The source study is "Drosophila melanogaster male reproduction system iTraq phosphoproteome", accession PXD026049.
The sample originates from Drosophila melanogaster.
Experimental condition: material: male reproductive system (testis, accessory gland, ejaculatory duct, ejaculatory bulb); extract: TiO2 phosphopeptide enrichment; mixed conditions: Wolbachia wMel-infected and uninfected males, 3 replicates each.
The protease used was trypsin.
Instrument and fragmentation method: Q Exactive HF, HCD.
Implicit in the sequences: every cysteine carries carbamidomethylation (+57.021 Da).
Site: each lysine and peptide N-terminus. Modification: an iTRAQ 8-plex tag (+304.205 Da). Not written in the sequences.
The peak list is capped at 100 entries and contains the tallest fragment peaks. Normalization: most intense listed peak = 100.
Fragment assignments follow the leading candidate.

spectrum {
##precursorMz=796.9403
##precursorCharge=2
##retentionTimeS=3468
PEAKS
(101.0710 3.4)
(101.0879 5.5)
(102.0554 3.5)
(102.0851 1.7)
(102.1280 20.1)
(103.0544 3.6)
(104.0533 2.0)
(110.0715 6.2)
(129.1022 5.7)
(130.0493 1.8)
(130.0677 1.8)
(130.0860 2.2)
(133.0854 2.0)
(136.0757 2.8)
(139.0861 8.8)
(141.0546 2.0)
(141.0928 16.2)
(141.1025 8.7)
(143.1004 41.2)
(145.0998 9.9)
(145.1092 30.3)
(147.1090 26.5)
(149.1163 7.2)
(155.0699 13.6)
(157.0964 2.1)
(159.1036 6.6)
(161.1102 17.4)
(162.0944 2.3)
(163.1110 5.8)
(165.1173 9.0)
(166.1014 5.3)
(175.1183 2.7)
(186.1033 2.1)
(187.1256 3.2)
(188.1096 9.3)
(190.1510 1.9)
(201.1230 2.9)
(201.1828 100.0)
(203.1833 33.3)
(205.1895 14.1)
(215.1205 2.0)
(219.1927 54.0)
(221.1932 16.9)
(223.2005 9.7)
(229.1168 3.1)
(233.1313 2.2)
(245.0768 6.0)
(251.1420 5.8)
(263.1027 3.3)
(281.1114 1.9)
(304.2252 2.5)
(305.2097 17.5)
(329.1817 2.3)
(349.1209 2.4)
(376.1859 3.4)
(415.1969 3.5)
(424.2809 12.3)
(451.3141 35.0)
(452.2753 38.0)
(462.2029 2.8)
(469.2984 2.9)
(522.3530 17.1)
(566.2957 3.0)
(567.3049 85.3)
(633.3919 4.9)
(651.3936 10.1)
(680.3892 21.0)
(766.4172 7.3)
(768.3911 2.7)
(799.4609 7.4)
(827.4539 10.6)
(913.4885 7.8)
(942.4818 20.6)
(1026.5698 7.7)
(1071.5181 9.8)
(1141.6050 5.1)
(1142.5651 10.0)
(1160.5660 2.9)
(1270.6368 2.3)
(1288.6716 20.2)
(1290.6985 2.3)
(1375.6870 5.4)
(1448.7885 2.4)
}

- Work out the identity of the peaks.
  567.30 → b2
452.28 → b1
451.31 → y1
680.39 → b3
942.48 → b5
305.21 → tag ion
522.35 → y2
424.28 → a1
827.45 → b4
651.39 → y3
1142.57 → b7
1071.52 → b6
913.49 → y5
1026.57 → y6
799.46 → a4
766.42 → y4
1141.61 → y7
633.39 → y3-18
102.06 → imm E
376.19 → DLF internal

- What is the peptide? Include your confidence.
  1. FDLFDEAK | 0.99

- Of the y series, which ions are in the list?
  y1, y2, y3, y4, y5, y6 and y7.

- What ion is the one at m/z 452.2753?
  The ion at m/z 452.2753 is b1, corresponding to the first residue (F), charge 1+.

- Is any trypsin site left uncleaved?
  Missed cleavages: none.

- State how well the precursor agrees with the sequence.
  Using the theoretical m/z of 796.9426, one obtains an error of -2.9 ppm.